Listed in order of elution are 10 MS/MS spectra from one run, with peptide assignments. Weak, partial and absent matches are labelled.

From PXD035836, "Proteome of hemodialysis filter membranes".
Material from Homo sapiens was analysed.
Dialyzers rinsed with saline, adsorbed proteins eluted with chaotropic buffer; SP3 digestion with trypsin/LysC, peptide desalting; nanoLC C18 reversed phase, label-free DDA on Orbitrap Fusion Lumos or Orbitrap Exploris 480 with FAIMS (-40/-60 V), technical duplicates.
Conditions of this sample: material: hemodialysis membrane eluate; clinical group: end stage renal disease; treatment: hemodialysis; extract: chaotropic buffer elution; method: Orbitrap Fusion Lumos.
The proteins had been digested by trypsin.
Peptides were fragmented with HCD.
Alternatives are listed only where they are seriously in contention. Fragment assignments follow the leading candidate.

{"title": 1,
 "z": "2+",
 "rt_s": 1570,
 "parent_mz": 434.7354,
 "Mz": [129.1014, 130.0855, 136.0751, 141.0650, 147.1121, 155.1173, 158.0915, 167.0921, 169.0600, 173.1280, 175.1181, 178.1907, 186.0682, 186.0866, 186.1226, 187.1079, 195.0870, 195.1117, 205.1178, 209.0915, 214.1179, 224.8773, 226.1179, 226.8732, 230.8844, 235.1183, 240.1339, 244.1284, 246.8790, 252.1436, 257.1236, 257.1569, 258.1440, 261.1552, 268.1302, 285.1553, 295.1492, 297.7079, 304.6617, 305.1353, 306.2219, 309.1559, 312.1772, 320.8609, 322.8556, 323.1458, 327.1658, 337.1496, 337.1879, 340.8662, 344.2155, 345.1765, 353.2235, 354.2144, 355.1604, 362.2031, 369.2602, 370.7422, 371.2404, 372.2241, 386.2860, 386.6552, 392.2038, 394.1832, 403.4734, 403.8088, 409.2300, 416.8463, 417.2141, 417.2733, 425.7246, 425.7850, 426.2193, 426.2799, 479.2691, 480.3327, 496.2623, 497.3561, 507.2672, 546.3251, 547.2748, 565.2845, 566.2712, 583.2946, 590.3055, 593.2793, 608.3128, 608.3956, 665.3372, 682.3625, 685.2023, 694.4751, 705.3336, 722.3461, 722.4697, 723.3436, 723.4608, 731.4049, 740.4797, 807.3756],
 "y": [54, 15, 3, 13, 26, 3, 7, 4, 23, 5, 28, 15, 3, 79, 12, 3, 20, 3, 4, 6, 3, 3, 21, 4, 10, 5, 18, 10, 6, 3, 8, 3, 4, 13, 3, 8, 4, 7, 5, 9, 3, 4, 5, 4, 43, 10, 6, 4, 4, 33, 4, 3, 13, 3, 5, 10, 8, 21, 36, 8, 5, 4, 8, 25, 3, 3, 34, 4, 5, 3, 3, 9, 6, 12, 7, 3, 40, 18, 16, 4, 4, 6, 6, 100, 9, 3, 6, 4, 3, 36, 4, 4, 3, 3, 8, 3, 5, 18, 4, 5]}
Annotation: none made
Best match: no peptide assigned
Several fragments fit a peptide of similar m/z: ANVSSPHR (2+), giving y1 175.1181, b2 186.0866, b3 285.1553, y2 312.1772, y3 409.2300, y4 496.2623, y5 583.2946, y6 682.3625

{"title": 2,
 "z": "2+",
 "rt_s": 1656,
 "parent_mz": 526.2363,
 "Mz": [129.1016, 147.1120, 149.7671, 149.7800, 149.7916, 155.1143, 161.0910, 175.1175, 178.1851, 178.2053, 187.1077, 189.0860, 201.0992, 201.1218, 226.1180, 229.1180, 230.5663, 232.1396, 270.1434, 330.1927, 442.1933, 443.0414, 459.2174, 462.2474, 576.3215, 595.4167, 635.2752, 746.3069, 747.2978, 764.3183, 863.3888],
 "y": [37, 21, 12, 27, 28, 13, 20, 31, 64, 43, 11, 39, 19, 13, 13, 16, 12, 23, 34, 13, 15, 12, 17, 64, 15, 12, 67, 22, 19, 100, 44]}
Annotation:
175.1175	y1
459.2174	y3
764.3183	y6
863.3888	y7
189.0860	b2
442.1933	y3-NH3
746.3069	y6-H2O
747.2978	y6-NH3
270.1434	b3-H2O
161.0910	a2
Best match: STVASM[Oxidation]M[Oxidation]HR
Estimated probability: 60%
Close rivals: none of these (confidence 40%)

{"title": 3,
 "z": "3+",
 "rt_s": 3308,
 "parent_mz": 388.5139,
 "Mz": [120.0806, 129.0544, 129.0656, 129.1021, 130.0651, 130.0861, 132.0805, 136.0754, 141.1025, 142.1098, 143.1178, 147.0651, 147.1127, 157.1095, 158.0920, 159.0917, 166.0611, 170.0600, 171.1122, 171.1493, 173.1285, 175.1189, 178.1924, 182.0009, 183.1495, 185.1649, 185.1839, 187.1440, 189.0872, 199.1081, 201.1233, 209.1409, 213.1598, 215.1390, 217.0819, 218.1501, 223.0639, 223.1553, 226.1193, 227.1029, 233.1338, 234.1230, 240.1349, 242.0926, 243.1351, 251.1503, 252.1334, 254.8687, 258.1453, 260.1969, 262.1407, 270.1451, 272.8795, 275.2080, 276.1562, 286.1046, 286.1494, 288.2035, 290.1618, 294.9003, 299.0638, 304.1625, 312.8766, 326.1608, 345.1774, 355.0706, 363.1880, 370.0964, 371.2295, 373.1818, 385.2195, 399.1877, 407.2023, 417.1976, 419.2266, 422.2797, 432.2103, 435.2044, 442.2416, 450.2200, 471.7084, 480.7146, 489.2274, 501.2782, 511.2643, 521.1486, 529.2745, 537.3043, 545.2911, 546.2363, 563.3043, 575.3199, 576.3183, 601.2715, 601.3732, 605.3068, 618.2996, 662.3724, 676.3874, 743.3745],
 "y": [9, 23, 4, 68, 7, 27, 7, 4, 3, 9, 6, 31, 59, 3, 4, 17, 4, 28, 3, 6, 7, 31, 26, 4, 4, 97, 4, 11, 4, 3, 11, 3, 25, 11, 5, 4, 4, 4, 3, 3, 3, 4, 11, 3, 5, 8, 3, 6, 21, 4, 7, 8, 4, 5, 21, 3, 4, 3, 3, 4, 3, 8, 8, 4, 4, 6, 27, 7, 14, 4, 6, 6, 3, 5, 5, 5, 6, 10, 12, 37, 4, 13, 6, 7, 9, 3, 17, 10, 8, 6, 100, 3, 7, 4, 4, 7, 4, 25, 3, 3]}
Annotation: none made
Best match: no confident match

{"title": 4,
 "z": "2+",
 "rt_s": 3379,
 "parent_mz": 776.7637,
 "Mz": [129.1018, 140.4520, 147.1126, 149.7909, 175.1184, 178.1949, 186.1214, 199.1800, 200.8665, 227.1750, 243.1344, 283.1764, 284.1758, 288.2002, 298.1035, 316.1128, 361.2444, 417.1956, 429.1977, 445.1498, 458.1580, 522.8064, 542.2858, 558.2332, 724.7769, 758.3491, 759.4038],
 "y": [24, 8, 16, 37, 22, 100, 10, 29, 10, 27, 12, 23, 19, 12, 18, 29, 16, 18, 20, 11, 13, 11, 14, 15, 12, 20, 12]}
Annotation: none made
Best match: no peptide assigned

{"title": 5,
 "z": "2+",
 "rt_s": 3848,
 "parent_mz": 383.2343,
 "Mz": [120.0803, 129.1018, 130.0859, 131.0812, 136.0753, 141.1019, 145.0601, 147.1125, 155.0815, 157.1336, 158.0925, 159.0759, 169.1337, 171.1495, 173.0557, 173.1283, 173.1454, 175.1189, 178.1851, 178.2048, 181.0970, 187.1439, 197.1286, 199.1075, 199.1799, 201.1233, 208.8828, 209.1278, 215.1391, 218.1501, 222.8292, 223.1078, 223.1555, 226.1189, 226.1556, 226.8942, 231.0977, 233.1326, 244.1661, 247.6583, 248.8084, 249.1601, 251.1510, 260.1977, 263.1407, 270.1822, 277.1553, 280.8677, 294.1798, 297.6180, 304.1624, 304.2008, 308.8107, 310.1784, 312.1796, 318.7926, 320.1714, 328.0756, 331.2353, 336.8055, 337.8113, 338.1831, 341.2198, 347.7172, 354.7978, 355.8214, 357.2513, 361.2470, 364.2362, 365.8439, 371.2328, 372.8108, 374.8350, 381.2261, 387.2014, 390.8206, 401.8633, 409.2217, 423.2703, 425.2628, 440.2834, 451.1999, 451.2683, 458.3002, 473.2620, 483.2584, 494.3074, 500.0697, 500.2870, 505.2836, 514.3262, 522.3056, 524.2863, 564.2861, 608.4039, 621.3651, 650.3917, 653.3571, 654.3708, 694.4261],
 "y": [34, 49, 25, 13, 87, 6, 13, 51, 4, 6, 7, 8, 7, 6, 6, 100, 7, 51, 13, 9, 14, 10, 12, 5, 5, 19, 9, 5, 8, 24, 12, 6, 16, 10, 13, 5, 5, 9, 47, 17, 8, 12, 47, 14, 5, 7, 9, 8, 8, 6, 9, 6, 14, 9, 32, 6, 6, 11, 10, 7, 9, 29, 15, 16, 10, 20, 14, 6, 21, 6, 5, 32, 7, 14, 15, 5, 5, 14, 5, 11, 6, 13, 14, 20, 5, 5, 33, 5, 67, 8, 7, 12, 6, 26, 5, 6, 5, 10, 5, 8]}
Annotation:
147.1125	y1
244.1661	y2
357.2513	y3
458.3002	y4
251.1510	b2
409.2217	b4
522.3056	b5
310.1784	b6²⁺
129.1018	y1-H2O
130.0859	y1-NH3
226.1556	y2-H2O
440.2834	y4-H2O
249.1601	y5-H2O²⁺
223.1555	a2
381.2261	a4
494.3074	a5
Best match: LHGTLPK
Estimated probability: 60%
Close rivals: none of these (confidence 40%)

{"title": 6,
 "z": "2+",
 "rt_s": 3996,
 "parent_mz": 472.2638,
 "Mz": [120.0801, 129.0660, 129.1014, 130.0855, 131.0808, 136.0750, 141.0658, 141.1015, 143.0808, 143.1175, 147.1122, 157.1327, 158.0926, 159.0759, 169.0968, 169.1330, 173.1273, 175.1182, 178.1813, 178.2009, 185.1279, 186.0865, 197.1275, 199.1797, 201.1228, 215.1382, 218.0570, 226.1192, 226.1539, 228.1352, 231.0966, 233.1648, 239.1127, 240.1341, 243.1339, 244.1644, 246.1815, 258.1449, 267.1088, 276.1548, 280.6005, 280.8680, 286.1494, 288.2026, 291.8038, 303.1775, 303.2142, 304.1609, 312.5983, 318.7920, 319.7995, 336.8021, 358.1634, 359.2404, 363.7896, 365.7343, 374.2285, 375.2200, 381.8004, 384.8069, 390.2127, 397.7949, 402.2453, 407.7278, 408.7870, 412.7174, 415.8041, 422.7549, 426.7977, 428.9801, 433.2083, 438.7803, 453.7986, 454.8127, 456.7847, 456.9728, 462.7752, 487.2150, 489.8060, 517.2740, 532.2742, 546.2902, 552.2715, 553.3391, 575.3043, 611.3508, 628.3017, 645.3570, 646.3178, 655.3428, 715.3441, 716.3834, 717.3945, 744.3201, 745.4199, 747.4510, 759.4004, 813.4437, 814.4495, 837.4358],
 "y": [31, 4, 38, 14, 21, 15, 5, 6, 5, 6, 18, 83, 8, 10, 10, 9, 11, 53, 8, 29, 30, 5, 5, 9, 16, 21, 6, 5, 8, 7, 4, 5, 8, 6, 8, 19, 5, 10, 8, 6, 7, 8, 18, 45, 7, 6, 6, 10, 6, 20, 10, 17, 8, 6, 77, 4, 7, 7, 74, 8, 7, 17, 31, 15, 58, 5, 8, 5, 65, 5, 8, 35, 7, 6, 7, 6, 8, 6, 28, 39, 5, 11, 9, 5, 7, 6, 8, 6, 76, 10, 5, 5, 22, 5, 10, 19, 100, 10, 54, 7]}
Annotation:
175.1182	y1
303.1775	y2
402.2453	y3
517.2740	y4
646.3178	y5
759.4004	y6
185.1279	b2
158.0926	y1-NH3
286.1494	y2-NH3
628.3017	y5-H2O
157.1327	a2
358.1634	IED internal
Best match: AIIEDVQR
Estimated probability: 95%
Close rivals: none
Matched intensity: 28%
Cleavages seen: 6 of 7
Organism: Homo sapiens

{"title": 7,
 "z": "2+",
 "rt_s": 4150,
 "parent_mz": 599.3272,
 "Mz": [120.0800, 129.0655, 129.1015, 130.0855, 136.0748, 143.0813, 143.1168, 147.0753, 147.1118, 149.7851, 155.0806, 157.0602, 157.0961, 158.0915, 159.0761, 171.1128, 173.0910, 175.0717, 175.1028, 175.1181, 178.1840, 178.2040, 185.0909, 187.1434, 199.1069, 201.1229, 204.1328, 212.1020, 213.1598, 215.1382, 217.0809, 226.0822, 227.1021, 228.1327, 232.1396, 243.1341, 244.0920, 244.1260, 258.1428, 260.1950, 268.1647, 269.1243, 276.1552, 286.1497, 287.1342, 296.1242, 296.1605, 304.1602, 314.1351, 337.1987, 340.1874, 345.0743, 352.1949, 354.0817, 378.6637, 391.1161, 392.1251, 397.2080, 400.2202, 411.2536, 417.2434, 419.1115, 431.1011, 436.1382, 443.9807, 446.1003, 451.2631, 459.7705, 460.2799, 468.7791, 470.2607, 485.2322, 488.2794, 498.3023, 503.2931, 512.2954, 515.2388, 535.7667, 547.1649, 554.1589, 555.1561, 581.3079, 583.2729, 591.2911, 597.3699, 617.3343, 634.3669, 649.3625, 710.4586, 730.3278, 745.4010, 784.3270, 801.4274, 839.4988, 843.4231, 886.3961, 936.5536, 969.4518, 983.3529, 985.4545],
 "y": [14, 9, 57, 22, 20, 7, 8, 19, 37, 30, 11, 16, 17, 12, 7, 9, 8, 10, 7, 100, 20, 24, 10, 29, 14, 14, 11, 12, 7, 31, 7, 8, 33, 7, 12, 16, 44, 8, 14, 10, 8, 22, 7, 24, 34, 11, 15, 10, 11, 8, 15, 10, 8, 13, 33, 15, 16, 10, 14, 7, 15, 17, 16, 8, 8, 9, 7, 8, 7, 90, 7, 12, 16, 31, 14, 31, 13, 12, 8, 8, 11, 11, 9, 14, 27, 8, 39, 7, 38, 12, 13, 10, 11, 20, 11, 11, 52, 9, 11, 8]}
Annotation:
147.1118	y1
260.1950	y2
498.3023	y4
597.3699	y5
710.4586	y6
839.4988	y7
936.5536	y8
468.7791	y8²⁺
512.2954	y9²⁺
175.0717	b2
129.1015	y1-H2O
130.0855	y1-NH3
411.2536	y7-H2O²⁺
459.7705	y8-H2O²⁺
503.2931	y9-H2O²⁺
157.0602	b2-H2O
244.0920	b3-H2O
583.2729	b6-H2O
147.0753	a2
296.1242	SPE-H2O internal
314.1351	SPE internal
340.1874	PEL internal
352.1949	THL internal
451.2631	LVTH internal
Best match: SSSPELVTHLK
Estimated probability: 99%
Close rivals: none
Matched intensity: 35%
Cleavages seen: 8 of 10
Organism: Homo sapiens

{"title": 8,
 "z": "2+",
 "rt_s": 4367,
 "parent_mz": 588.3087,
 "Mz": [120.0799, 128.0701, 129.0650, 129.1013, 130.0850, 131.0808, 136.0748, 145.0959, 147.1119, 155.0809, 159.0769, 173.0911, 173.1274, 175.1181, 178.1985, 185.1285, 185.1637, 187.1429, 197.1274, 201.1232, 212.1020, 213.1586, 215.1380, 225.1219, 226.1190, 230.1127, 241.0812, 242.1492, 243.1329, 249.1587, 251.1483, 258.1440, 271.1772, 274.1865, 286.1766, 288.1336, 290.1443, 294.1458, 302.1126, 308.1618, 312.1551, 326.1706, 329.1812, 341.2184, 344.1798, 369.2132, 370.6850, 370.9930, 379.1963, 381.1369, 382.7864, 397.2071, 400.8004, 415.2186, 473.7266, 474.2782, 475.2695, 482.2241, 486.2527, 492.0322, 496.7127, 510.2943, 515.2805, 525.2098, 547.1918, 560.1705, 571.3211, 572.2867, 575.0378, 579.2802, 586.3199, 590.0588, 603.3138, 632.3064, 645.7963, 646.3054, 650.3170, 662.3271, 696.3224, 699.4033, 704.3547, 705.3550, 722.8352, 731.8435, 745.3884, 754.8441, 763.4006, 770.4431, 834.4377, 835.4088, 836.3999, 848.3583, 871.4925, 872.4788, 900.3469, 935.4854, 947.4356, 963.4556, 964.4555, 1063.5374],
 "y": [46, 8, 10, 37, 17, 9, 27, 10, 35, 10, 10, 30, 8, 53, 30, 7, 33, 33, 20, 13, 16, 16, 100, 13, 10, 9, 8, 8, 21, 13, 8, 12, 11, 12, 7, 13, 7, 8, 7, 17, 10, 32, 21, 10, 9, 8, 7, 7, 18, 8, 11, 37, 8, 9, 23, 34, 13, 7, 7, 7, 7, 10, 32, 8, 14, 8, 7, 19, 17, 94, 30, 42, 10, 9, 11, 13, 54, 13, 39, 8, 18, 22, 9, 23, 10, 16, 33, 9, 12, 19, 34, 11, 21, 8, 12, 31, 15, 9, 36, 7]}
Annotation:
175.1181	y1
274.1865	y2
603.3138	y5
704.3547	y6
963.4556	y8
482.2241	y8²⁺
213.1586	b2
341.2184	b3
185.1637	a2
Best match: IVQMTEAEVR
Estimated probability: 70%
Close rivals: none of these (confidence 30%)

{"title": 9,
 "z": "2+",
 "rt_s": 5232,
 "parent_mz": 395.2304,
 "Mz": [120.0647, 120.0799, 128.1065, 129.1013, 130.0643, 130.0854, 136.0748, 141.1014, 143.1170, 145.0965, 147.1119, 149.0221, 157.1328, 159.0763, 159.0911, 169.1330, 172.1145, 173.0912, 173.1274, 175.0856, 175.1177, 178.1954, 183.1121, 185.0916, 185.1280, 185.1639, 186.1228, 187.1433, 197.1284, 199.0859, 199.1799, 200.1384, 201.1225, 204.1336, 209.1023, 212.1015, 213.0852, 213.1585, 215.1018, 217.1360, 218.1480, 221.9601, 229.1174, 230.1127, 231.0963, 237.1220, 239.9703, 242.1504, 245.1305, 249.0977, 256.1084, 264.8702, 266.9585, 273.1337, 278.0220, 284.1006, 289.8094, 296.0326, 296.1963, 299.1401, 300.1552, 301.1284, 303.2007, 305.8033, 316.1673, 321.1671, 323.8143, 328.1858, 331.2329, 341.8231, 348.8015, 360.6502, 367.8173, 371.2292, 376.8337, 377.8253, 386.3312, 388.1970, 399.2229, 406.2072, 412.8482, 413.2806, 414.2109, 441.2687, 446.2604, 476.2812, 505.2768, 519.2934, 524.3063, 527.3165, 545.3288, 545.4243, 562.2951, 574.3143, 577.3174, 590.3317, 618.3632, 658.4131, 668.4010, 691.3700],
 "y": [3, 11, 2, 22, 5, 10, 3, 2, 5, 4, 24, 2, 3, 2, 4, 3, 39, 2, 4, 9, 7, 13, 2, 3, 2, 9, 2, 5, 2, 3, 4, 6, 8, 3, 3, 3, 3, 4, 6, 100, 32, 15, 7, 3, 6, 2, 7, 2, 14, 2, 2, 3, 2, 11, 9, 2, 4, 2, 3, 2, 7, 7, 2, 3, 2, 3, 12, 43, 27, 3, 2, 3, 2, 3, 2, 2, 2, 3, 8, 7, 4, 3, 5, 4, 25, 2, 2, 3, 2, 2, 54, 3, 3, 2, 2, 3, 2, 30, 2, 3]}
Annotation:
147.1119	y1
218.1480	y2
331.2329	y3
446.2604	y4
545.3288	y5
658.4131	y6
245.1305	b2
129.1013	y1-H2O
130.0854	y1-NH3
200.1384	y2-H2O
201.1225	y2-NH3
527.3165	y5-H2O
217.1360	a2
157.1328	LA-CO internal
185.1280	LA internal
185.1639	LV-CO internal
213.1585	LV internal
215.1018	VD internal
229.1174	DL internal
300.1552	DLA internal
328.1858	LVD internal
399.2229	VDLA internal
441.2687	LVDL internal
Best match: MLVDLAK
Estimated probability: 95%
Close rivals: none
Matched intensity: 58%
Cleavages seen: 6 of 6
Organism: Homo sapiens

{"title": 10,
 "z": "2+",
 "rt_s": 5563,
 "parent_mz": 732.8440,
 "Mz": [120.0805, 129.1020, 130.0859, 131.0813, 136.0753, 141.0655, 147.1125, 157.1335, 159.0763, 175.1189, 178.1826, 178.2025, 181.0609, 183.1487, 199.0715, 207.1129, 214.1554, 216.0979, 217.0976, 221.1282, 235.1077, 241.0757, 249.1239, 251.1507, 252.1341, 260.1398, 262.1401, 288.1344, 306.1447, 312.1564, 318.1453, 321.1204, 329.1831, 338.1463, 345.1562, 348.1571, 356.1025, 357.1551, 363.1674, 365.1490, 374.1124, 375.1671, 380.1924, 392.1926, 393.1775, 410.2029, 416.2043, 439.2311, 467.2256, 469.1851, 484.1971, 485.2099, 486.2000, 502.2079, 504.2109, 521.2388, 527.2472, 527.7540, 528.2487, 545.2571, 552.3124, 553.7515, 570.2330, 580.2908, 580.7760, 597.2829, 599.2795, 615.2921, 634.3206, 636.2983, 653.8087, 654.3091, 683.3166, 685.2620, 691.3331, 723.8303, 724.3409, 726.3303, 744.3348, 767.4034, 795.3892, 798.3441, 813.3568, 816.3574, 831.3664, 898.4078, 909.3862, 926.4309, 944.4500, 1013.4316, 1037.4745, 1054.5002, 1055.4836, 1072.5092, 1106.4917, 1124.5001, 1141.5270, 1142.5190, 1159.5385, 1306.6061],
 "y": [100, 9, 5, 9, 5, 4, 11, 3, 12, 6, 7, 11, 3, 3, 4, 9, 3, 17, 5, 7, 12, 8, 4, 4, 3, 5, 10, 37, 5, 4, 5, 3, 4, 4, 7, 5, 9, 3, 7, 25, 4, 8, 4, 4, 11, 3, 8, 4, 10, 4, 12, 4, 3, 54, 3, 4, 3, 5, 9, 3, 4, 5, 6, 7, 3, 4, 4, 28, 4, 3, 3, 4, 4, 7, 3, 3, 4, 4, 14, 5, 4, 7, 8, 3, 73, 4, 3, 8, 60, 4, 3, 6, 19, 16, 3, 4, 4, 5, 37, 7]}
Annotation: none made
Best match: no reliable match